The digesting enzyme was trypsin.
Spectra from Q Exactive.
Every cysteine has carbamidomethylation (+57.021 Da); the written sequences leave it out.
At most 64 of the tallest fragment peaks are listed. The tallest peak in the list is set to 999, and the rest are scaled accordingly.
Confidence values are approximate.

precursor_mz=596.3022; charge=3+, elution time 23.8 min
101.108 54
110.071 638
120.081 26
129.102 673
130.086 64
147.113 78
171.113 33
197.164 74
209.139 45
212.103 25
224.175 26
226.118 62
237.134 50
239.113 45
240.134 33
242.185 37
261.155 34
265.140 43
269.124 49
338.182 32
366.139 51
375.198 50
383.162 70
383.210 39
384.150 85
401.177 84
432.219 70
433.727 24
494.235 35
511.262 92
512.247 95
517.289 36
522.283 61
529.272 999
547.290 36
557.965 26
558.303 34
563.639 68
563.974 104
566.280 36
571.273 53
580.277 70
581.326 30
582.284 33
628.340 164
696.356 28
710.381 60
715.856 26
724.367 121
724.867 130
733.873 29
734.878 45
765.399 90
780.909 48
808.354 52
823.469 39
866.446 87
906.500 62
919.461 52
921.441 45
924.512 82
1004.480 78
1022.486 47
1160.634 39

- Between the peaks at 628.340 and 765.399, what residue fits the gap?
  The spacing comes out at 137.059. That corresponds to histidine (H), residue mass 137.059.

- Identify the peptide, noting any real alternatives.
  {"KIGS(+79.97)LDNITHVPGGGNK": "90%"}

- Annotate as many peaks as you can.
  101.108 -> a1, 110.071 -> Imm-H, 129.102 -> y1-18, 130.086 -> y1-17, 147.113 -> y1, 171.113 -> internal IG, 209.139 -> internal HV-28, 212.103 -> internal PGG, 224.175 -> b2-18, 237.134 -> internal HV, 239.113 -> internal TH, 242.185 -> b2, 261.155 -> y2, 265.140 -> y6(2+), 269.124 -> internal PGGG, 338.182 -> internal THV, 375.198 -> y4, 432.219 -> y5, 433.727 -> y9(2+), 512.247 -> y6-17, 529.272 -> y6, 547.290 -> y11(2+), 563.639 -> prec-98(3+), 563.974 -> prec-98(3+) 13C, 571.273 -> b10-18(2+), 580.277 -> b10(2+), 628.340 -> y7, 710.381 -> b7-98, 724.367 -> y15-98(2+), 724.867 -> y15-98(2+) 13C, 765.399 -> y8, 780.909 -> y16-98(2+), 808.354 -> b7, 823.469 -> b8-98, 866.446 -> y9, 921.441 -> b8, 924.512 -> b9-98, 1004.480 -> b9-18, 1022.486 -> b9, 1160.634 -> b11-98

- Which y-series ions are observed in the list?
  y1, y2, y4, y5, y6, y7, y8, y9 and y11.

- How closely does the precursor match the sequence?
  We calculate m/z 596.2998, so the error is +4.1 ppm.

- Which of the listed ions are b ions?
  b2, b7, b8, b9 and b10.